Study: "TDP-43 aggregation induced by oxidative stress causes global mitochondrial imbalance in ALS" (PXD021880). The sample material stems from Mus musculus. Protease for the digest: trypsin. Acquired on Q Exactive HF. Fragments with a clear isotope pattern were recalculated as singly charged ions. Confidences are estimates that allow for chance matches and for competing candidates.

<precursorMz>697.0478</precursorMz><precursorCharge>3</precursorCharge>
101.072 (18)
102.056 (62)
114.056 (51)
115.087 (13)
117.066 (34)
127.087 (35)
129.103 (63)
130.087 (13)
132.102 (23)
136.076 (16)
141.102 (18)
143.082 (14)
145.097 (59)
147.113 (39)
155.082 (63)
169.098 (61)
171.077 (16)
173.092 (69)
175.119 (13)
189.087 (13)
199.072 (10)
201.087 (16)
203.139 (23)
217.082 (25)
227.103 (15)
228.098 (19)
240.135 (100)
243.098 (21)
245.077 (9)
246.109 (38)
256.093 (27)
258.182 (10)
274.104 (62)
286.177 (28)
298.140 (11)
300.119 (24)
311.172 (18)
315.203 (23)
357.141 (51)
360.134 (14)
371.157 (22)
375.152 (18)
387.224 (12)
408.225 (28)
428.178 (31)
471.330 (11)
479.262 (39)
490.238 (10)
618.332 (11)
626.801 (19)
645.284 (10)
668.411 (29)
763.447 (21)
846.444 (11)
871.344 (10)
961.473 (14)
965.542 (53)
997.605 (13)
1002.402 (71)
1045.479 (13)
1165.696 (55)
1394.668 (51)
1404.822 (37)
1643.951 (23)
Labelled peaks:
102.056,Imm-E
117.066,a1
129.103,y1-H2O
130.087,y1-NH3
147.113,y1
240.135,int APA
246.109,a2
256.093,b2-H2O
258.182,y2-NH3
274.104,b2
298.140,int PAE
311.172,int APAA
357.141,b3-H2O
375.152,b3
408.225,int PAAPA
428.178,b4-H2O
471.330,y4
479.262,int PAAPAA
997.605,y9
1165.696,y11
1404.822,y14
1643.951,y17
Top hit: (+57.02)-SETAPAAPAAPAPAEKTPVKK
Reliability: 0.25
Competing matches: SE(+57.02)TAPAAPAAPAPAEKTPVKK 0.15